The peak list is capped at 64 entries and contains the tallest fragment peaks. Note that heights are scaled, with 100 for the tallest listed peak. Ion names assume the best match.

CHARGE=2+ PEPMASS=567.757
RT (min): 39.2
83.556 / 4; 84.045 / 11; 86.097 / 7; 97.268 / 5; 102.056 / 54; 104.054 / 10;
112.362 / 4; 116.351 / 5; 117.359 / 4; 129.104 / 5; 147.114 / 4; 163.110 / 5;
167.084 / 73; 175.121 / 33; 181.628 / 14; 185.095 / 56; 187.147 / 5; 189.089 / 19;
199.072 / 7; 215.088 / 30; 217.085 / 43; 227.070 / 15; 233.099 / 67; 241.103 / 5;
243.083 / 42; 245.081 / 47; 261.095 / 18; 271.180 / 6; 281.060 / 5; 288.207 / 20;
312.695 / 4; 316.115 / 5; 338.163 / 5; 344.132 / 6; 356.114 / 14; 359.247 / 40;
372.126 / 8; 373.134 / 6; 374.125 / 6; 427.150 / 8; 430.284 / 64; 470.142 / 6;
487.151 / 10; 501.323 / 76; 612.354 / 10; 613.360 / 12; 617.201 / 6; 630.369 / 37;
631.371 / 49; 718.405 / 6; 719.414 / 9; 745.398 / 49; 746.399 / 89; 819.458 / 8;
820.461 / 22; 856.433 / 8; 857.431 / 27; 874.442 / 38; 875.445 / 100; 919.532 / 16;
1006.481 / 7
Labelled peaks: 175.121 y1 +R | 288.207 y2 +L | 359.247 y3 +A | 430.284 y4 +A | 501.323 y5 +A | 630.369 y6 +E | 745.398 y7 +D | 874.442 y8 +E | 261.095 b2 +EM | 271.180 y2-NH3 | 612.354 y6-H2O | 856.433 y8-H2O | 243.083 b2-H2O | 372.126 b3-H2O | 102.056 a1 | 233.099 a2 | 217.085 int ED-CO | 227.070 int ED-H2O | 245.081 int ED | 356.114 int EDE-H2O | 374.125 int EDE | 84.045 imm(E-H2O) | 86.097 imm(L/I) | 104.054 imm(M)
Likeliest peptide: EMEDEAAALR, very high, 99%
Intensity explained: 53%
Bond coverage: 8 of 9
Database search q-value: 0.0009

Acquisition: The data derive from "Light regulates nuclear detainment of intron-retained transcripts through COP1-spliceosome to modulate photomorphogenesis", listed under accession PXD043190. organism=Arabidopsis thaliana. The sample: genotype: DCS3 overexpression (HA tag); treatment: immunoprecipitation bait DCS3 (HA tag). Proteins were cut into peptides with trypsin. For these measurements the instrument was Orbitrap Fusion and fragmentation was done by HCD.